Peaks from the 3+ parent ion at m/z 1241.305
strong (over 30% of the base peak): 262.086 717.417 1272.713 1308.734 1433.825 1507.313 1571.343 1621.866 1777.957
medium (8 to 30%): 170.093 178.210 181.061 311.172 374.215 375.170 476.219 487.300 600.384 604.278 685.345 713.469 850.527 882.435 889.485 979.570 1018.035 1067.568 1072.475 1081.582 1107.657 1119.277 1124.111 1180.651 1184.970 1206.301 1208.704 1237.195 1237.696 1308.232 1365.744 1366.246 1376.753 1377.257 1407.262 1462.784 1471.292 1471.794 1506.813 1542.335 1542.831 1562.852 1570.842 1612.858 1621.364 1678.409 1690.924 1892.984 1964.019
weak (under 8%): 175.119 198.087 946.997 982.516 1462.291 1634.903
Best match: (+42.01)-NM(+15.99)ITGAAQM(+15.99)DAAILLVAADSGAEPQTKEHLLLAQR [99%]
Elemental formula: C158H265N45O54S2; Theoretical neutral mass: 3720.8815 Da; Share of listed intensity explained: 42%; Bonds covered: 22 of 34; Measured neutral mass: 3720.893 Da
Fragment ions: y12 at 1433.825; y12^2 at 717.417; y25^2 13C at 1308.734; y24^2 at 1272.713; y16 at 1777.957; y26^2 13C at 1366.246; y7 at 850.527; y8 at 979.570; y23^2 13C at 1237.696; y25^2 at 1308.232; y16^2 at 889.485; y19^2 at 1018.035; y17 at 1892.984; y5 at 600.384; y22^2 at 1180.651; y18 at 1964.019; y20^2 at 1067.568; y3 at 374.215; y4 at 487.300; y10 at 1208.704; y21^2 at 1124.111; y15 at 1690.924; y6 at 713.469; y23^2 at 1237.195; y26^2 at 1365.744; y9 at 1107.657; y1 at 175.119; y17^2 at 946.997; y18^2 at 982.516

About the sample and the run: Organism(s): Borreliella burgdorferi. Recorded for this sample: run type: fraction series; strain: B31-5A4; extract: total proteome, high pH reversed-phase fractionation; fraction: fraction 7.